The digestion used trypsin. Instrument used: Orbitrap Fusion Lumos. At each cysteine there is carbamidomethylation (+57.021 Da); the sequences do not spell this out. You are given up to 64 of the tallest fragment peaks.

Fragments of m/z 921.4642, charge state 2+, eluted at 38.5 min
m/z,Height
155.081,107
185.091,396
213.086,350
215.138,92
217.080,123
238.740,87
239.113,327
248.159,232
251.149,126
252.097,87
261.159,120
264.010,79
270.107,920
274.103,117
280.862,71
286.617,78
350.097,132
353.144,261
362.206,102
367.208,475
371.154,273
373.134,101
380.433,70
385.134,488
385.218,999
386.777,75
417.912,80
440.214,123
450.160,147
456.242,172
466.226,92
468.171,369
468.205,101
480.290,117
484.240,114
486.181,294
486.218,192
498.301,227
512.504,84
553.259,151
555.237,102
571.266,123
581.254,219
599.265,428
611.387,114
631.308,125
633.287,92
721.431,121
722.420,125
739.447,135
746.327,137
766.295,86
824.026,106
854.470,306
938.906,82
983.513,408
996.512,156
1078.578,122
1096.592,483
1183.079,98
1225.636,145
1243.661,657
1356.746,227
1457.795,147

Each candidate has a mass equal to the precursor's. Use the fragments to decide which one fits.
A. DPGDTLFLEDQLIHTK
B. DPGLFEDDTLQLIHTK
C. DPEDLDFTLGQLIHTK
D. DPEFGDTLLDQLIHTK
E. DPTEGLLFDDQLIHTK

Option A: DPGDTLFLEDQLIHTK. A count of matched b and y ions gives 17 for A, 7 for B, 6 for C, 7 for D and 7 for E.

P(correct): 0.99
Annotation: 155.081 [internal PG], 185.091 [a2], 213.086 [b2], 215.138 [internal TL], 217.080 [internal DT], 239.113 [internal HT], 248.159 [y2], 251.149 [internal IH], 252.097 [b3-18], 261.159 [internal LF], 270.107 [b3], 274.103 [internal GDT], 362.206 [internal TLF], 367.208 [y3-18], 371.154 [internal PGDT], 373.134 [internal EDQ], 385.134 [b4], 385.218 [y3], 468.171 [b5-18], 480.290 [y4-18], 484.240 [internal PGDTL], 486.181 [b5], 486.218 [internal LEDQ], 498.301 [y4], 571.266 [a6], 581.254 [b6-18], 599.265 [b6], 611.387 [y5], 631.308 [internal PGDTLF], 721.431 [y6-18], 722.420 [y6-17], 739.447 [y6], 746.327 [b7], 854.470 [y7], 983.513 [y8], 1078.578 [y9-18], 1096.592 [y9], 1243.661 [y10], 1356.746 [y11], 1457.795 [y12]